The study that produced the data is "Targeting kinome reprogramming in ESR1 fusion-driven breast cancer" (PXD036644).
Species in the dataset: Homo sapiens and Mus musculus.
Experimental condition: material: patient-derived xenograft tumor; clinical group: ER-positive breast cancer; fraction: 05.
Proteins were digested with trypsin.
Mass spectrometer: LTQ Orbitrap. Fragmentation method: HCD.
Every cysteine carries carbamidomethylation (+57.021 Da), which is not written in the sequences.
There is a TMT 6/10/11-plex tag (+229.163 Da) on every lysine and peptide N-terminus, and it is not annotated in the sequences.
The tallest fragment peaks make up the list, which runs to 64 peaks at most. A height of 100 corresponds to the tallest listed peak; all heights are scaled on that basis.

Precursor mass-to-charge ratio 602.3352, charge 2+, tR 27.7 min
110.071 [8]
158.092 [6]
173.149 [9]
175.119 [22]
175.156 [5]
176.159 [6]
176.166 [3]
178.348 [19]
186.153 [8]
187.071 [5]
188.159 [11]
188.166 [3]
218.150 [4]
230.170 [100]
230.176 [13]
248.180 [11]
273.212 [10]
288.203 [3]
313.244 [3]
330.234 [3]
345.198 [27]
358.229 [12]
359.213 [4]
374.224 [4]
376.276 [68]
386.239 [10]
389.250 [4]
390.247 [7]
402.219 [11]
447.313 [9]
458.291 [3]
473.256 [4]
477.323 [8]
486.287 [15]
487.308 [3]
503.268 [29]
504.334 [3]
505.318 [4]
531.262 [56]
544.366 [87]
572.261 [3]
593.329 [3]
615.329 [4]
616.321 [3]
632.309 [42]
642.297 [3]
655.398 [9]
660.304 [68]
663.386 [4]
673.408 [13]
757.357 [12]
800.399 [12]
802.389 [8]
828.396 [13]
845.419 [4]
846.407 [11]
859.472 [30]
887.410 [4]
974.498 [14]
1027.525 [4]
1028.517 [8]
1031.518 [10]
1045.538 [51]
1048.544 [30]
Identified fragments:
  376.28 y1 +K
  447.31 y2 +A
  544.37 y3 +P
  673.41 y4 +E
  859.47 y6 +GE
  345.20 b1 +D
  402.22 b2 +G
  531.26 b3 +E
  660.30 b4 +E
  757.36 b5 +P
  828.40 b6 +A
  655.40 y4-H2O
  642.30 b4-H2O
  374.22 a2
  503.27 a3
  632.31 a4
  800.40 a6
  593.33 precursor-H2O^2
  187.07 int. GE
  230.17 cleaved tag
Candidates, best first:
1) DGEEPAK | very strong, 99%
Molecular formula: C46[13C]8H88N10[15N]2O18; Theoretical neutral mass: 1202.6549 Da; Explained intensity: 61%; Organism: Mus musculus; Order not fixed by the main ion series: none